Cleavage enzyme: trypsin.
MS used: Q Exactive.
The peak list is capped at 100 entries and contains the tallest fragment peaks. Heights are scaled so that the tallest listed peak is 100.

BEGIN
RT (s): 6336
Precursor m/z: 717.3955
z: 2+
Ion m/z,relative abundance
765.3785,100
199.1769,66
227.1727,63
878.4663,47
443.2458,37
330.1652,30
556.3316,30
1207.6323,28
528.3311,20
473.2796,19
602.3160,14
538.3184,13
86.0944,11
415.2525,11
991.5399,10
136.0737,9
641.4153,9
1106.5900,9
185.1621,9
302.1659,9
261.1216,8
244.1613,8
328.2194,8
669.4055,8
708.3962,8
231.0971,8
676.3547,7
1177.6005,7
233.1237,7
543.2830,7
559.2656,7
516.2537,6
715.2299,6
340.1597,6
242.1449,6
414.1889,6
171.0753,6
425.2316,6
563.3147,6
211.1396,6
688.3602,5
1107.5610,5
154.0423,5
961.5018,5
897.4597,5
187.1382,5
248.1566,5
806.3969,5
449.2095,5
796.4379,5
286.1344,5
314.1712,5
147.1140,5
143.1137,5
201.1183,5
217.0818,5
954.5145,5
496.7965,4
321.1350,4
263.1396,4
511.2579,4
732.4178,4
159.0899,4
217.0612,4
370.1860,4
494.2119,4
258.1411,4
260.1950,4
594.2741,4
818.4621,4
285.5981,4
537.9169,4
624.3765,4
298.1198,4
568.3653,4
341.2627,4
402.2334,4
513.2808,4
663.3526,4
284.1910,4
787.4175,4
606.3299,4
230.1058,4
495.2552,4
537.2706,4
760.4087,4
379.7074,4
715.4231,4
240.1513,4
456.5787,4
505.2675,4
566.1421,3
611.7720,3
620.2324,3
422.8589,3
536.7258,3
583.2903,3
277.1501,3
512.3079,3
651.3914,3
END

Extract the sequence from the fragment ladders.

The precursor ion at m/z 717.3955 carries charge 2+, so its neutral mass is 1432.776 Da.

y series (read from the C-terminus; start 19.018, water plus a proton):
y 473.2796: +454.2618 = an unassigned stretch
y 602.3160: +129.0364 = E
y 765.3785: +163.0625 = Y
y 878.4663: +113.0878 = L/I
y 991.5399: +113.0736 = L/I
y 1207.6323: +216.0924 = a mass that would fit C + L/I, or D + T, or E + S
What is left from the last y ion to MH+: 226.15 = perhaps L/I + L/I

b series read N-terminus first; origin at a proton (1.007):
b2 227.1727: +226.1654 = perhaps L/I + L/I
b3 328.2194: +101.0467 = T
b4 443.2458: +115.0264 = D
b5 556.3316: +113.0858 = L/I
b6 669.4055: +113.0739 = L/I
b8 961.5018: +292.0963 = a mass that would fit E + Y
Taking water and the last b ion from MH+ leaves 454.27 = an unassigned stretch

These singly charged ions give only part of the sequence: <226.1654>TDLLYE<454.2618>. L = Leu or Ile.

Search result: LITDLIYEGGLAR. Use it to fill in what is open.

226.1654 = LI (calculated 226.168)
454.2618 = GGLAR (calculated 454.265)
Peptide mass: 1432.793 Da (calculated).

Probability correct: 99%
Fragment annotation:
| m/z | ion |
|---|---|
| 86.0944 | imm L/I |
| 136.0737 | imm Y |
| 199.1769 | a_2 |
| 217.0818 | internal TD |
| 227.1727 | b_2 |
| 277.1501 | internal IY |
| 328.2194 | b_3 |
| 330.1652 | internal ITD |
| 415.2525 | a_4 |
| 425.2316 | b_4-H2O |
| 443.2458 | b_4 |
| 473.2796 | y_5 |
| 528.3311 | a_5 |
| 538.3184 | b_5-H2O |
| 556.3316 | b_5 |
| 602.3160 | y_6 |
| 641.4153 | a_6 |
| 651.3914 | b_6-H2O |
| 669.4055 | b_6 |
| 708.3962 | prec-H2O++ |
| 765.3785 | y_7 |
| 878.4663 | y_8 |
| 961.5018 | b_8 |
| 991.5399 | y_9 |
| 1106.5900 | y_10 |
| 1207.6323 | y_11 |